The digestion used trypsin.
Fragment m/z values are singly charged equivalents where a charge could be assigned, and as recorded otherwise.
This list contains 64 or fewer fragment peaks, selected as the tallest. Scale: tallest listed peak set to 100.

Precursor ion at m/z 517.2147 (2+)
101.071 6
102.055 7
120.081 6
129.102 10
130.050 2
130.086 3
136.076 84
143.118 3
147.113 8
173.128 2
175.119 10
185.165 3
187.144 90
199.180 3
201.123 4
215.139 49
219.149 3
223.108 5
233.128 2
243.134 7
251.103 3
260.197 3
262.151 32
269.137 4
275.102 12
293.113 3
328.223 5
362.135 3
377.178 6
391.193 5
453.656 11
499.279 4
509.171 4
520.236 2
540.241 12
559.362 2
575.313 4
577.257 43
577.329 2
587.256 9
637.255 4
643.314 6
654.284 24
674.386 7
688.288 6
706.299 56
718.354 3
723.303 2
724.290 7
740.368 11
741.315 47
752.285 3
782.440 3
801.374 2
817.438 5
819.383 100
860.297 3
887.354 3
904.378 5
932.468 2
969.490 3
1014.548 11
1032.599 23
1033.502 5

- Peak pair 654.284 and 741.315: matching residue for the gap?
  gap=87.031; residue=serine (S); residue mass=87.032

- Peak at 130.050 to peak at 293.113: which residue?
  The separation is 163.063, consistent with tyrosine (Y) at residue mass 163.063.

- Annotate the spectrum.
  175.119 is y1+ | 262.151 is y2+ | 377.178 is y3+ | 540.241 is y4+ | 654.284 is y5+ | 741.315 is y6+ | 904.378 is y7+ | 130.050 is b1+ | 293.113 is b2+ | 637.255 is y5-NH3+ | 723.303 is y6-H2O+ | 724.290 is y6-NH3+ | 887.354 is y7-NH3+ | 275.102 is b2-H2O+ | 362.135 is b3-H2O+ | 102.055 is a1+ | 136.076 is Imm-Y

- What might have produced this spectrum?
  (ac)-SYSNYDSR
Estimated probability: 99%

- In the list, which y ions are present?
  y1, y2, y3, y4, y5, y6 and y7.

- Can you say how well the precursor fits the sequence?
  Theoretical m/z = 517.2147, thus error = 0.0 ppm.